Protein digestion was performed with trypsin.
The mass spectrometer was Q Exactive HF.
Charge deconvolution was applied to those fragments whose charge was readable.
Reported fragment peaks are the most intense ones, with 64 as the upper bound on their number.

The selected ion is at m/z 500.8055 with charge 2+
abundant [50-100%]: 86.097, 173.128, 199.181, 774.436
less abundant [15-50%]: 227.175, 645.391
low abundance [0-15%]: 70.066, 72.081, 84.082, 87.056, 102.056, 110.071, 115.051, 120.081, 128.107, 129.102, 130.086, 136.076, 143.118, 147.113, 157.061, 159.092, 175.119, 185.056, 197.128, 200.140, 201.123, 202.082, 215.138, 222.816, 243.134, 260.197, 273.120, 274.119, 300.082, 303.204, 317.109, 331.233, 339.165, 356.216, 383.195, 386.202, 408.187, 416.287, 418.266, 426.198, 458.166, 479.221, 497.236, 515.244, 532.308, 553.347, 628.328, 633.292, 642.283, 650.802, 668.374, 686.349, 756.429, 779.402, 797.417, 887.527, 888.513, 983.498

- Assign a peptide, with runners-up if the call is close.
  LIELNSALK
Est. probability: 0.99

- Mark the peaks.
  84.082 [K-NH3 immonium]; 86.097 [L/I immonium]; 87.056 [N immonium]; 102.056 [E immonium]; 129.102 [y1-H2O]; 130.086 [y1-NH3]; 147.113 [y1]; 199.181 [a2]; 201.123 [y4-NH3++]; 202.082 [internal NS]; 215.138 [internal IE-CO]; 227.175 [b2]; 243.134 [internal IE]; 260.197 [y2]; 273.120 [internal NSA]; 331.233 [y3]; 356.216 [b3]; 386.202 [internal LNSA]; 418.266 [y4]; 532.308 [y5]; 645.391 [y6]; 756.429 [y7-H2O]; 774.436 [y7]; 887.527 [y8]